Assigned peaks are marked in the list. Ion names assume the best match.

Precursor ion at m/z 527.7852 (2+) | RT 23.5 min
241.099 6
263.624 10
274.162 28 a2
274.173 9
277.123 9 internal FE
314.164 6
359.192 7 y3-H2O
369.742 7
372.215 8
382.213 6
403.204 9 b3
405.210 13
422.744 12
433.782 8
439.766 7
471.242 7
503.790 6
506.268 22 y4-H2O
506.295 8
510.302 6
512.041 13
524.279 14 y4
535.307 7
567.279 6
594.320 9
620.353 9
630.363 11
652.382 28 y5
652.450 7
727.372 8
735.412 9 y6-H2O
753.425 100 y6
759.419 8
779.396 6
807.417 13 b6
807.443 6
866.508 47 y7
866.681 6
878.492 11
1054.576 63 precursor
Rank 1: (cam)-MLTKFETK (likely); alternatively M(cam)LTKFETK (unlikely)
Measured neutral mass: 1053.556 Da

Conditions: Sample from Arabidopsis thaliana. Conditions of this sample: material: seedlings; time: 10 days; extract: anti-GFP immunoprecipitation. Proteins were subjected to digestion with trypsin. Fragment spectra were generated by CID and measured on timsTOF Pro.